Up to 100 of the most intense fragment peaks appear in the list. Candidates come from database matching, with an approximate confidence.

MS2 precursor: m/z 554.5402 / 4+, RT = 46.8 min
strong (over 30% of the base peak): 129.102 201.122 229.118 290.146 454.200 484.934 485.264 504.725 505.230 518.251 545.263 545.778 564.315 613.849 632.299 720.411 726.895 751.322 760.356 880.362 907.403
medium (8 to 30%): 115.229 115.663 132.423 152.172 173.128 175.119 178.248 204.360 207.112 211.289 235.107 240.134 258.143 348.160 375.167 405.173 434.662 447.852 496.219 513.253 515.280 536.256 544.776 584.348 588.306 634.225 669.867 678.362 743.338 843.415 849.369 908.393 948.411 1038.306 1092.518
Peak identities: y1 175.119, y5 584.348, y10^2+ 564.315, y11^2+ 613.849, y12^2+ 678.362, y13^2+ 726.895, y13^3+ 484.934, b5 515.280, b5^2+ 258.143, b10^2+ 544.776, y12-17^2+ 669.867, b10-17^2+ 536.256, b14-18^2+ 743.338, int TVM[+15.9949] 348.160
Ranked matches: {"AKDTVM[+15.9949]TPEVGEQTKPKPSR": "90%"}
Modifications: oxidation on M6
Chemical formula: C93H159N27O33S
Theoretical neutral mass: 2214.1314 Da
Cleavages seen: 7 of 19
Precursor neutral mass: 2214.132 Da

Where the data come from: The digesting enzyme was trypsin. Fragmentation: HCD.